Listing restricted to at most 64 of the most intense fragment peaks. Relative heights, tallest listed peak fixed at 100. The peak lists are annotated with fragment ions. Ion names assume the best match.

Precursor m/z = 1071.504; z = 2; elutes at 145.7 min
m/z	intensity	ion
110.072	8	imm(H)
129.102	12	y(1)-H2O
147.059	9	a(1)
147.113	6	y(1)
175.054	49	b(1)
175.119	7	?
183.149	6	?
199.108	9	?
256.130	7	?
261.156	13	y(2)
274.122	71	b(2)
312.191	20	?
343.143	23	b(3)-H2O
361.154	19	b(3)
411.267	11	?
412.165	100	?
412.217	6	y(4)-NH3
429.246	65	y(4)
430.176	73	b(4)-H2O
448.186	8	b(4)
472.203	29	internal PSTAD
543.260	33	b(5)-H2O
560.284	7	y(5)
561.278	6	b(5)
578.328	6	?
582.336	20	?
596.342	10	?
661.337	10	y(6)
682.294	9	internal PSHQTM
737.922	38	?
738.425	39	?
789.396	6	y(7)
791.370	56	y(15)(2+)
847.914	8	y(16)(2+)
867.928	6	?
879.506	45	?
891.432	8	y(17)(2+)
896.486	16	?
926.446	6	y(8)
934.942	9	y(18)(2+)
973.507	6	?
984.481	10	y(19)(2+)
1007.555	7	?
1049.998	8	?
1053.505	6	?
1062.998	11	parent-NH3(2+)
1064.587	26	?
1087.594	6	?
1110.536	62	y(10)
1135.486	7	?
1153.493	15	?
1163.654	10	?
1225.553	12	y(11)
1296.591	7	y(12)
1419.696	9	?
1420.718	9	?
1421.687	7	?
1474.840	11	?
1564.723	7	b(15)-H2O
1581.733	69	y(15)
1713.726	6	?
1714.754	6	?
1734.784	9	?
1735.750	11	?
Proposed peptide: (+43.01)-MVSSLPSTADPSHQTMPANK, probability 99%
Modified residues: carbamylation on the N-terminus
Formula: C88H144N26O32S2
Calculated monoisotopic mass: 2140.9881 Da
Explained intensity: 59%
Cleavages seen: 15 of 19
Source protein: SPATS2-like protein (SPATS2L, Q9NUQ6)
Location: 407-426

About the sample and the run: Organism: Homo sapiens. Sample details: material: cell line; strain: KURAMOCHI. Digestion enzyme: trypsin. Acquired with HCD fragmentation.